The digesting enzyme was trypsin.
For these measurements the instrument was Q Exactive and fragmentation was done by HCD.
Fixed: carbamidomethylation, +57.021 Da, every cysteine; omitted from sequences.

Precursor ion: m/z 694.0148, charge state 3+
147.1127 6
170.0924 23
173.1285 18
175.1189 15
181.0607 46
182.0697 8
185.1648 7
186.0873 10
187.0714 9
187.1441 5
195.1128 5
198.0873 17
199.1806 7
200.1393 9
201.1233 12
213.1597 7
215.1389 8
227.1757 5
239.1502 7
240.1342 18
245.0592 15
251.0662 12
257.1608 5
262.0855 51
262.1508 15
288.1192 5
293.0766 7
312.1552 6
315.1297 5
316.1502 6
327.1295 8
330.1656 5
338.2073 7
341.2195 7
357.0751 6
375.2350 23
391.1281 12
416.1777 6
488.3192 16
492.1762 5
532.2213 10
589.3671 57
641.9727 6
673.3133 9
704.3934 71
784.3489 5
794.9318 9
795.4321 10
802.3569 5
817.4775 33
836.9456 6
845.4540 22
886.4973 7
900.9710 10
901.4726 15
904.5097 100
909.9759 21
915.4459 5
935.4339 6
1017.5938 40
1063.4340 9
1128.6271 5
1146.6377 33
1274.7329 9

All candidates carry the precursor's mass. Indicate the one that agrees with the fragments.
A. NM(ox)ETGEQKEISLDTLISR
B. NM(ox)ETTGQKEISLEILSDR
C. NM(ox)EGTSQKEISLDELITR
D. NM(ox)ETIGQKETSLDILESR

A fits best. How many b and y ions match? 19 for A, 7 for B, 5 for C and 8 for D.

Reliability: 0.99
Peak identities:
173.13 → int(IS-CO)
175.12 → y1+
187.07 → int(GE)
187.14 → int(TL-CO)
198.09 → b2-CH4SO+
199.18 → int(LI-CO)
201.12 → int(IS)
215.14 → int(TL)
227.18 → int(LI)
245.06 → b2-NH3+
257.16 → int(QK)
262.09 → b2+
262.15 → y2+
288.12 → int(ETG)
312.16 → int(EIS-H2O)
315.13 → int(GEQ)
316.15 → int(SLD)
327.13 → b3-CH4SO+
330.17 → int(EIS)
375.24 → y3+
391.13 → b3+
416.18 → int(TGEQ)
488.32 → y4+
492.18 → b4+
532.22 → b9++
589.37 → y5+
704.39 → y6+
794.93 → y14++
795.43 → y14++ isotope
817.48 → y7+
836.95 → y15-NH3++
845.45 → y15++
886.50 → y8-H2O+
900.97 → y16-H2O++
901.47 → y16-H2O++ isotope
904.51 → y8+
909.98 → y16++
1017.59 → y9+
1063.43 → b9+
1128.63 → y10-H2O+
1146.64 → y10+
1274.73 → y11+